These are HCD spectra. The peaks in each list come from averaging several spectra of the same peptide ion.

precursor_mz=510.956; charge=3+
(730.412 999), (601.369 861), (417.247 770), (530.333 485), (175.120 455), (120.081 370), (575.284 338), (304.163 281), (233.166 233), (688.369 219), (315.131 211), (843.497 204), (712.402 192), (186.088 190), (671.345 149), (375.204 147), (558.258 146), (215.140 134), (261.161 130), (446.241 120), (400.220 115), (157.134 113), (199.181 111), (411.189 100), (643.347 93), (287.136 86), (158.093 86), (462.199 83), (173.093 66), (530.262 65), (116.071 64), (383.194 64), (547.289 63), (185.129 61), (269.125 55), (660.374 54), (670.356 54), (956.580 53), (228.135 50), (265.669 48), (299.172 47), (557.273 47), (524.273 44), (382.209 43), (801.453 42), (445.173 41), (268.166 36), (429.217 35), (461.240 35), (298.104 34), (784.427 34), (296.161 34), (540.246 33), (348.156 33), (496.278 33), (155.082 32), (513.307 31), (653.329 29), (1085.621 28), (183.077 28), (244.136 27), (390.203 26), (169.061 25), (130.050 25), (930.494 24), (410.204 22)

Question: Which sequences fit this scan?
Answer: {"FLNAEIIEAILER": 0.99}

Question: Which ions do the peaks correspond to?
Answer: [(120.081, "Imm-F"), (157.134, "internal-AI-28"), (158.093, "y1-17"), (175.120, "y1"), (185.129, "internal-AI"), (186.088, "internal-NA"), (228.135, "internal-LN"), (233.166, "a2"), (261.161, "b2"), (265.669, "y4^2+"), (287.136, "y2-17"), (299.172, "internal-LNA"), (304.163, "y2"), (315.131, "internal-NAE"), (375.204, "b3"), (400.220, "y3-17"), (417.247, "y3"), (429.217, "b4-17"), (446.241, "b4"), (513.307, "y4-17"), (530.333, "y4"), (547.289, "a5"), (557.273, "b5-18"), (558.258, "b5-17"), (575.284, "b5"), (601.369, "y5"), (660.374, "a6"), (670.356, "b6-18"), (671.345, "b6-17"), (688.369, "b6"), (712.402, "y6-18"), (730.412, "y6"), (784.427, "b7-17"), (801.453, "b7"), (843.497, "y7"), (930.494, "b8"), (956.580, "y8"), (1085.621, "y9")]

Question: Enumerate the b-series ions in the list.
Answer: b2, b3, b4, b5, b6, b7 and b8.

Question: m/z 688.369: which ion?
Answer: The signal at m/z 688.369 is annotated b6: the first 6 residues (FLNAEI), charge 1+.